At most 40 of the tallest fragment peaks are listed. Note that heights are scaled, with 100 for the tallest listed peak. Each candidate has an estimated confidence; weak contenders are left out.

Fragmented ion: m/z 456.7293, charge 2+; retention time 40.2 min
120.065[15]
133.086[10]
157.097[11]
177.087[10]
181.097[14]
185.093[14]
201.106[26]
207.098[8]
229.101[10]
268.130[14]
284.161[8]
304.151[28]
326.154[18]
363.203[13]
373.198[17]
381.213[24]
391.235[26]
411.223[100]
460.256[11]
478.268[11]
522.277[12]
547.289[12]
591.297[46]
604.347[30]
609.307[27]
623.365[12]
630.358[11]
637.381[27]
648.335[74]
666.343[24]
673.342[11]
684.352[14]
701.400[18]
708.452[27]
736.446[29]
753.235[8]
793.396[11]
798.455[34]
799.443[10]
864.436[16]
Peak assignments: 120.065 is y1; 207.098 is y2; 304.151 is y3; 684.352 is y7; 229.101 is b2; 326.154 is b3; 522.277 is b5; 609.307 is b6; 793.396 is b8; 666.343 is y7-H2O; 591.297 is b6-H2O; 201.106 is a2; 284.161 is int. PVS; 381.213 is int. PPVS; 391.235 is int. PPPV; 478.268 is int. PPPVS
Top hit: MPPPVSPST 99%
PTMs: none
Molecular formula: C40H65N9O13S
Theoretical neutral mass: 911.4423 Da
Precursor error: +2.0 ppm
Intensity explained: 37%
Bond coverage: 6 of 8
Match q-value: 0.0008
Protein match: Protein PRRC1 (PRRC1, Q96M27)
Order not shown by the fragments: M1-P2, P4-V5

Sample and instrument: The sample material stems from Homo sapiens. Recorded for this sample: material: primary tumor tissue (colon); clinical group: colorectal adenocarcinoma; extract: HLA class I peptides (W6/32 immunoprecipitation). Enzyme: none (no digestion step). Recorded on Orbitrap Ascend.